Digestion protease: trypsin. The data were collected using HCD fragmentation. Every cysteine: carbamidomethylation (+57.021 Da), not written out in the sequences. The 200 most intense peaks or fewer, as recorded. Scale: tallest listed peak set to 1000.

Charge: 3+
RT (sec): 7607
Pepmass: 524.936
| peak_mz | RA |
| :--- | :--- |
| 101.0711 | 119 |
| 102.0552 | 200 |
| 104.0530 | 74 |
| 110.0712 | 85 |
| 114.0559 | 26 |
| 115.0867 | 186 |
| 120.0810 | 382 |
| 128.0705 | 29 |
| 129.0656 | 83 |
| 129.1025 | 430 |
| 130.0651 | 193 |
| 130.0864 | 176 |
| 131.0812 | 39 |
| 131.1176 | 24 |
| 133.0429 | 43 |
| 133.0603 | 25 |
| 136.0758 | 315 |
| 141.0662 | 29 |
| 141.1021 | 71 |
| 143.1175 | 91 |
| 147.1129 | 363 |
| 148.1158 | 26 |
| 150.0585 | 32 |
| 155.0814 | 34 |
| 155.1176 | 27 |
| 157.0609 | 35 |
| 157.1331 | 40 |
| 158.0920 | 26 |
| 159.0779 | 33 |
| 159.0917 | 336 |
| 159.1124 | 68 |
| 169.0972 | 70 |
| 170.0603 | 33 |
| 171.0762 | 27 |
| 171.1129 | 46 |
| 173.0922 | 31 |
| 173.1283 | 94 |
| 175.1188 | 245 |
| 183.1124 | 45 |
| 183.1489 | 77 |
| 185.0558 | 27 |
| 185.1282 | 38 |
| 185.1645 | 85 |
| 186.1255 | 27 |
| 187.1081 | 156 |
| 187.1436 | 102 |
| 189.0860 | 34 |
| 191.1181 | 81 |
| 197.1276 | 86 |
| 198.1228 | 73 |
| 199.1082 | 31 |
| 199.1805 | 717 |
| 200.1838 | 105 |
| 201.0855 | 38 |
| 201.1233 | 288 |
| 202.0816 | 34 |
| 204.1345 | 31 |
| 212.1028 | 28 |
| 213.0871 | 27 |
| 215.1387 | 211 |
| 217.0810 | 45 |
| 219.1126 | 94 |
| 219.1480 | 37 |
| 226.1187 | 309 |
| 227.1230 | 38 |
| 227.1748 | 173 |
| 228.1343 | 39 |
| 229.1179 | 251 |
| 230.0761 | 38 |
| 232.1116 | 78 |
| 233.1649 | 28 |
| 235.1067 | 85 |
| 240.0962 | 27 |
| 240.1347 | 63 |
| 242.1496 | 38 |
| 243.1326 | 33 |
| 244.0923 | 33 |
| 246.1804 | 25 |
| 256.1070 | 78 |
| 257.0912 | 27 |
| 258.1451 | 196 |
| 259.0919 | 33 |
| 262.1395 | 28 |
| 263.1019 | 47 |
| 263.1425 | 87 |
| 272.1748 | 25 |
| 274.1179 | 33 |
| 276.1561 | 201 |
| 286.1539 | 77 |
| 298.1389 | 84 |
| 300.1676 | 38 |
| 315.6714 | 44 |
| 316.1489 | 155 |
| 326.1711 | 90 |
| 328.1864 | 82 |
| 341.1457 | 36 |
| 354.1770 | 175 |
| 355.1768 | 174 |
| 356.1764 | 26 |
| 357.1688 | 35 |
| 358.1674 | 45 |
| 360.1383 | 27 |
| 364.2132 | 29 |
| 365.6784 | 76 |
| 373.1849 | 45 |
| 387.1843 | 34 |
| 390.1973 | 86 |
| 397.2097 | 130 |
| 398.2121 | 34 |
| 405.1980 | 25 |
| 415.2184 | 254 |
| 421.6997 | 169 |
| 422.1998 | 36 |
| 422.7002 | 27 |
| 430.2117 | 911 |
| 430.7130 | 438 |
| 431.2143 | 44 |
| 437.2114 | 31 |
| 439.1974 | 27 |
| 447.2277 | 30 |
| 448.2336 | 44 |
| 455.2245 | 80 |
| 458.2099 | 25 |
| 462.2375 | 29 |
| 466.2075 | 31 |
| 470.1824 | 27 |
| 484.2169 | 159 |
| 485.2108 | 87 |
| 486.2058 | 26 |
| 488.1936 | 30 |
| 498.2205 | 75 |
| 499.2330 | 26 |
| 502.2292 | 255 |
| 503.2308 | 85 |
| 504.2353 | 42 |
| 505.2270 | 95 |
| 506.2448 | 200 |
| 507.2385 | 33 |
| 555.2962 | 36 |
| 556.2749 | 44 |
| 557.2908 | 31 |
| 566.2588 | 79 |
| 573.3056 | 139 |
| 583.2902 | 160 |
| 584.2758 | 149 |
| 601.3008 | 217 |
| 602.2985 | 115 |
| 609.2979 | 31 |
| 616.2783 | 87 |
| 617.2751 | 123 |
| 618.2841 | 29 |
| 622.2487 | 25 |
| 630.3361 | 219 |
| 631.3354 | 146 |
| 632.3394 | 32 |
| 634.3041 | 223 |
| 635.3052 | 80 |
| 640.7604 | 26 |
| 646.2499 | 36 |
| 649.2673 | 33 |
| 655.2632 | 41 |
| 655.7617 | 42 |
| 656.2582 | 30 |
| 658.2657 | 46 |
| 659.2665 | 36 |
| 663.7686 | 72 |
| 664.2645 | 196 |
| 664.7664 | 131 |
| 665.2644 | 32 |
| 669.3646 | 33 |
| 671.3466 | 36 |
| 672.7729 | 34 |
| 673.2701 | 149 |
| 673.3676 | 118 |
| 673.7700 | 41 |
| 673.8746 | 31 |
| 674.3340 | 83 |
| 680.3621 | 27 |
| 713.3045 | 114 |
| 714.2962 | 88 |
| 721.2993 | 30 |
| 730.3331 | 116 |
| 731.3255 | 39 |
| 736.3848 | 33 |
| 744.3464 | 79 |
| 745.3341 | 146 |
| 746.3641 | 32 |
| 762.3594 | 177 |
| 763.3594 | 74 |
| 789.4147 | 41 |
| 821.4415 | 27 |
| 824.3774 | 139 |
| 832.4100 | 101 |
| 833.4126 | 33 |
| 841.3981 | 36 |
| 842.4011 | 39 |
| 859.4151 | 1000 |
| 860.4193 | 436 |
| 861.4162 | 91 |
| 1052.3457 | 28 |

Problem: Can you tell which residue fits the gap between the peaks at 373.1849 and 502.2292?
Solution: They sit 129.0443 apart, and that matches glutamate (E) (residue mass 129.0426).

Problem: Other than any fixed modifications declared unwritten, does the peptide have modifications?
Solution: None to report.

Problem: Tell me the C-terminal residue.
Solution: Lysine, written K.

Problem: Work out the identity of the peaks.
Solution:
y1 +K	147.1129
y2 +E	276.1561
y3 +E	405.1980
y4 +T	506.2448
y5 +Q	634.3041
y6 +Q	762.3594
y7 +P	859.4151
y7²⁺	430.2117
b2 +WS	274.1179
b3 +V	373.1849
b4 +E	502.2292
b5 +V	601.3008
y1-H2O	129.1025
y1-NH3	130.0864
y2-H2O	258.1451
y3-H2O	387.1843
y5-NH3	617.2751
y6-H2O	744.3464
y6-NH3	745.3341
y7-H2O	841.3981
y7-NH3²⁺	421.6997
b2-H2O	256.1070
b4-H2O	484.2169
b5-H2O	583.2902
a5	573.3056
int(SVE-H2O)	298.1389
int(SVE)	316.1489
int(VEV)	328.1864
int(PQQ)	354.1770
int(TEE)	360.1383
int(SVEV)	415.2184
int(PQQT)	455.2245
Q immonium	101.0711
E immonium	102.0552
W immonium	159.0917
y1 M+1	148.1158
y7-NH3²⁺ M+1	422.1998
y7-NH3²⁺ M+2	422.7002
y7²⁺ M+1	430.7130
y7²⁺ M+2	431.2143
b4 M+1	503.2308
b4 M+2	504.2353
b5 M+1	602.2985
y5-NH3 M+1	618.2841
y5 M+1	635.3052
y6 M+1	763.3594
y7 M+1	860.4193
y7 M+2	861.4162

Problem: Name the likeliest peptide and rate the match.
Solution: WSVEVIPQQTEEK
Match probability: 0.99
Not ruled out: none in contention

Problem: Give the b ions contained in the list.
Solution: b2, b3, b4 and b5.

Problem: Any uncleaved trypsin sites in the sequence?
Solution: None.

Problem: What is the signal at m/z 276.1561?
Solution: The ion observed at m/z 276.1561 is y2. It represents the last 2 residues (EK), charge 1+.